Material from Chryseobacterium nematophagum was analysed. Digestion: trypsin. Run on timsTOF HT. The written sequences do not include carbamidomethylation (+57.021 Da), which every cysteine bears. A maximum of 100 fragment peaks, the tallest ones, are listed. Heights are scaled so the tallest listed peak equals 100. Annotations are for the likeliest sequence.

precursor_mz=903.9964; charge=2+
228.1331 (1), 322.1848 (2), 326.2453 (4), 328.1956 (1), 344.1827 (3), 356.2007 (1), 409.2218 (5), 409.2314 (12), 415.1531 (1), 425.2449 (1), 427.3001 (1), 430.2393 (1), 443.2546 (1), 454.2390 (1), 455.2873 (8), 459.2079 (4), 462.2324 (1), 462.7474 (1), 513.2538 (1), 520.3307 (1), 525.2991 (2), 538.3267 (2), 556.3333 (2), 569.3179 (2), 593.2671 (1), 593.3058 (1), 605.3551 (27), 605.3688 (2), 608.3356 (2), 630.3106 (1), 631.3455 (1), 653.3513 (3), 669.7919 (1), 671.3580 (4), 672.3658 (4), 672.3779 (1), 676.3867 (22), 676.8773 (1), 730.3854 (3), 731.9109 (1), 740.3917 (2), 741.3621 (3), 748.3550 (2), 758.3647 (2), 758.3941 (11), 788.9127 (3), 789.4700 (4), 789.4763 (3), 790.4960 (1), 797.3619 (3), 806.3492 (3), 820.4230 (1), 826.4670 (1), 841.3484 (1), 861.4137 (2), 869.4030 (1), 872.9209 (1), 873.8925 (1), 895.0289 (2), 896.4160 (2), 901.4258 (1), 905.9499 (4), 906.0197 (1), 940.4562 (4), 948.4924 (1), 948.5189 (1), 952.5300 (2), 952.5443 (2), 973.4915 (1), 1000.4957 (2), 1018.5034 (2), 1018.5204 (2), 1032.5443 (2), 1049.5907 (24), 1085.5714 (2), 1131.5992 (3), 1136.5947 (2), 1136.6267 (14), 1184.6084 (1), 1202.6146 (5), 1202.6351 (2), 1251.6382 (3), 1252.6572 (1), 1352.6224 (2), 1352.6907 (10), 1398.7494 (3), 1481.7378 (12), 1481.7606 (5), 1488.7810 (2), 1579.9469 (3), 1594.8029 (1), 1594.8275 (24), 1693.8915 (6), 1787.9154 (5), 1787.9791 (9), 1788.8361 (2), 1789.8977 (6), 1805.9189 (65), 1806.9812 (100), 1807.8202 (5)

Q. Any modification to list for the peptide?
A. None to report.

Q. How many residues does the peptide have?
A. Peptide length = 16 residues.

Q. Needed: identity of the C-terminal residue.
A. R, arginine.

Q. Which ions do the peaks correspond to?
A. 409.2314 [y3], 605.3551 [y5], 676.3867 [y6], 789.4700 [y7], 952.5300 [y8], 1049.5907 [y9], 525.2991 [y9(2+)], 1136.6267 [y10], 1251.6382 [y11], 1352.6907 [y12], 1481.7378 [y13], 741.3621 [y13(2+)], 1594.8275 [y14], 1693.8915 [y15], 326.2453 [b3], 455.2873 [b4], 556.3333 [b5], 671.3580 [b6], 758.3941 [b7], 1018.5034 [b9], 1131.5992 [b10], 1202.6351 [b11], 1398.7494 [b13], 1032.5443 [y9-NH3], 788.9127 [y14-H2O(2+)], 538.3267 [b5-H2O], 653.3513 [b6-H2O], 740.3917 [b7-H2O], 1000.4957 [b9-H2O], 1184.6084 [b11-H2O], 1806.9812 [p], 344.1827 [int(LET)], 459.2079 [int(LETD)]

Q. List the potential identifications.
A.
  IVLETDSPYLAPVPHR, 99%